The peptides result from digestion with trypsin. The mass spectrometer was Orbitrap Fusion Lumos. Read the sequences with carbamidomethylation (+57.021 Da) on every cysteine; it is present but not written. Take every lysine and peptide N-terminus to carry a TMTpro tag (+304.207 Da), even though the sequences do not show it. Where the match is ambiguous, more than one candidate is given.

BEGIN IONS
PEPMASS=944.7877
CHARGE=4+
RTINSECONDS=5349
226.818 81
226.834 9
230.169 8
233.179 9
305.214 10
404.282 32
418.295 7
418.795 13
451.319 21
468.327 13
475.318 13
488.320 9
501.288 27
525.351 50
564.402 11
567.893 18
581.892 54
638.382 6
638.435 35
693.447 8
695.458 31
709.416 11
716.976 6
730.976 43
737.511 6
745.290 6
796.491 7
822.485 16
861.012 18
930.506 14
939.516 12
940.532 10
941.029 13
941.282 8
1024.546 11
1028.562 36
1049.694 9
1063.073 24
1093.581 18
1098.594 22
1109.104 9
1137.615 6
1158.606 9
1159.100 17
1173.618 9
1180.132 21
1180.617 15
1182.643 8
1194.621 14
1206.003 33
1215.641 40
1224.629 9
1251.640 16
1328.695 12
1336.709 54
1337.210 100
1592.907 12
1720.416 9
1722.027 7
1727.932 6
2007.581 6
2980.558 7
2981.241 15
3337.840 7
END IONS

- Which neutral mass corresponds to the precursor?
  Multiplying (m/z − 1.00728) by 4 gives a neutral mass of 3775.122 Da.

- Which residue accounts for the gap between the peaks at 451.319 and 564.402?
  The gap is 113.083, which matches leucine or isoleucine (L/I), residue mass 113.084.

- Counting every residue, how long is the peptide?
  It has 22 residues.

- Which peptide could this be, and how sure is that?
  - KVVNIINAMEPEMEKLSDEELK, probability 99%

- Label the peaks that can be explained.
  {"305.214": "whole tag", "418.795": "b2^2", "451.319": "y1", "468.327": "b3^2", "525.351": "b4^2", "564.402": "y2", "581.892": "b5^2", "638.435": "b6^2", "693.447": "y3", "695.458": "b7^2", "730.976": "b8^2", "737.511": "b1", "796.491": "b9^2", "822.485": "y4", "861.012": "b10^2", "940.532": "precursor-NH3^4", "1024.546": "y6", "1028.562": "y12^2", "1049.694": "b4", "1137.615": "y7", "1158.606": "y14^2", "1159.100": "y14^2 isotope"}
Probably mixed in: VAYAGGGWGTPVLLADRVEELSLR [z=3] - b2 475.318, y4 488.320, b3 638.382, b4 709.416, b10 1224.629